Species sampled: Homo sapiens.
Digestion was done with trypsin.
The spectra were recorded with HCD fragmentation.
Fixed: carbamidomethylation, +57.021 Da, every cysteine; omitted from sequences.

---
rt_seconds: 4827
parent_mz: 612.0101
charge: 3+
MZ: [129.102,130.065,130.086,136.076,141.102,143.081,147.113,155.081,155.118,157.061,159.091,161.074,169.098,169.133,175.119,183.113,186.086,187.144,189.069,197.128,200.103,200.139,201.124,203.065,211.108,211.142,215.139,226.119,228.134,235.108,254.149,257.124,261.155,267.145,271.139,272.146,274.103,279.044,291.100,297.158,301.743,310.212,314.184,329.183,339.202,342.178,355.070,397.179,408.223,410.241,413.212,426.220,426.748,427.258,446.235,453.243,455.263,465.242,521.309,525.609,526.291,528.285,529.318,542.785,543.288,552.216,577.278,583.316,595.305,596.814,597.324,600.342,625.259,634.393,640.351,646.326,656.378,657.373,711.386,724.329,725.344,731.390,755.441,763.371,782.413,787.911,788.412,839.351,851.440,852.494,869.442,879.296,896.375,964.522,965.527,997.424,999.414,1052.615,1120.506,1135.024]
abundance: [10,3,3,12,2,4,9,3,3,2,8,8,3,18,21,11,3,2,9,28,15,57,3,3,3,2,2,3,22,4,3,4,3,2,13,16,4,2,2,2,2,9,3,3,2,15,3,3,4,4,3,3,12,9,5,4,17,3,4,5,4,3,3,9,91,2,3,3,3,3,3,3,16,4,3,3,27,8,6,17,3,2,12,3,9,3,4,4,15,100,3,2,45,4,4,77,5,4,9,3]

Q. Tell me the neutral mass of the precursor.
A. 1833.008 Da, the result of (m/z minus 1.00728) times 3.

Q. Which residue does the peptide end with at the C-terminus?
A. Arginine, symbol R.

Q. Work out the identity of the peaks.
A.
* 175.12 = y1 +R
* 446.24 = y4 +GVD
* 543.29 = y5 +P
* 272.15 = y5^2
* 656.38 = y6 +L
* 755.44 = y7 +V
* 852.49 = y8 +P
* 426.75 = y8^2
* 1052.62 = y10 +SL
* 143.08 = b2 +AA
* 200.10 = b3 +G
* 271.14 = b4 +A
* 342.18 = b5 +A
* 455.26 = b6 +I
* 526.29 = b7 +A
* 583.32 = b8 +G
* 711.39 = b9 +Q
* 782.41 = b10 +A
* 869.44 = b11 +S
* 851.44 = b11-H2O
* 964.52 = b12-H2O
* 314.18 = a5
* 155.08 = internal PG
* 169.13 = internal PV-CO
* 183.11 = internal SL-H2O
* 186.09 = internal GQ
* 197.13 = internal PV
* 201.12 = internal SL
* 211.14 = internal LP
* 254.15 = internal PGV
* 257.12 = internal AGQ
* 310.21 = internal LPV
* 965.53 = b12-H2O 13C

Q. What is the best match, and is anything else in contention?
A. AAGAAIAGQASLPVLPGVDR - 99%